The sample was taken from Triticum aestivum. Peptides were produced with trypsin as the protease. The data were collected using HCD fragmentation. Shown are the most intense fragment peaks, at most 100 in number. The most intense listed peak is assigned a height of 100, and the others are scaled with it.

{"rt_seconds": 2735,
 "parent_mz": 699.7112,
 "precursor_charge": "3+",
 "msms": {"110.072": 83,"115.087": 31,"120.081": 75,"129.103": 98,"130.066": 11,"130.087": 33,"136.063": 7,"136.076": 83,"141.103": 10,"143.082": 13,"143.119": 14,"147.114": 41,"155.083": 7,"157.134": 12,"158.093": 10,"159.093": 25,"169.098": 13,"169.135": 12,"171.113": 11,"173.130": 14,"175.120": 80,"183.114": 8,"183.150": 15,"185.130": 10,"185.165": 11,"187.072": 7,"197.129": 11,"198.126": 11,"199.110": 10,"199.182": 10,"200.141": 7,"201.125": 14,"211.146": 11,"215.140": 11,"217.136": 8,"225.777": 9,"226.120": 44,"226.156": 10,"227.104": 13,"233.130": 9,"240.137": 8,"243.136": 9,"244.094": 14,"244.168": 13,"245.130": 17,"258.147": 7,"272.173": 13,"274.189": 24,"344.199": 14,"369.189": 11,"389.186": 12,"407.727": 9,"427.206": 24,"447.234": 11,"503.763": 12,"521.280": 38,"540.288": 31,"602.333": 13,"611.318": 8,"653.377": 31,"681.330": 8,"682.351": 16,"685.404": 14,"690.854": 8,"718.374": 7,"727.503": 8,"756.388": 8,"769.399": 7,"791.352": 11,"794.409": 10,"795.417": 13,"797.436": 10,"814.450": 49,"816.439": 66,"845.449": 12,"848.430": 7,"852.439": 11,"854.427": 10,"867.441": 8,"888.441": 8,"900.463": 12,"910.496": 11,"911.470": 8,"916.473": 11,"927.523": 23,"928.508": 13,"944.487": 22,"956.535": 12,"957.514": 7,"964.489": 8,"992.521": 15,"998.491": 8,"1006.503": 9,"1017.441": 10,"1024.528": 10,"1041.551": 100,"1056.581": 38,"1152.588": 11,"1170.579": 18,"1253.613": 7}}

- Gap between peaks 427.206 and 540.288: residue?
  They sit 113.082 apart, and that matches leucine or isoleucine (L/I) (residue mass 113.084).

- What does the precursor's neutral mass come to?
  It comes to 2096.112 Da, via (m/z − 1.00728) × 3.

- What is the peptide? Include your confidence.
  KPFVVNELEPQYLLHDR
Posterior probability: 0.99

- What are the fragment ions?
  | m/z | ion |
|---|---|
| 110.07 | imm H |
| 120.08 | imm F |
| 136.08 | imm Y |
| 158.09 | y1-NH3 |
| 175.12 | y1 |
| 198.13 | internal-PQ-CO |
| 199.11 | internal-EP-CO |
| 215.14 | internal-EL-CO |
| 217.14 | internal-PF-CO |
| 226.12 | internal-PQ |
| 226.16 | b2 |
| 227.10 | internal-EP |
| 243.14 | internal-EL |
| 244.09 | internal-NE |
| 245.13 | internal-PF |
| 344.20 | internal-PFV |
| 389.19 | internal-PQY |
| 407.73 | b7 2+ |
| 427.21 | y3 |
| 521.28 | y8 2+ |
| 540.29 | y4 |
| 653.38 | y5 |
| 685.40 | b6 |
| 814.45 | b7 |
| 816.44 | y6 |
| 910.50 | b8-NH3 |
| 927.52 | b8 |
| 944.49 | y7 |
| 1024.53 | y8-NH3 |
| 1041.55 | y8 |
| 1056.58 | b9 |
| 1152.59 | y9-H2O |
| 1170.58 | y9 |

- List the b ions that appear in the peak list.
  b2, b6, b7, b8 and b9.

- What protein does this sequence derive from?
  Inositol hexakisphosphate and diphosphoinositol-pentakisphosphate kinase (CFC21_056253, A0A9R1GJ65), residues 45 to 61.

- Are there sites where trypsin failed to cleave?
  No.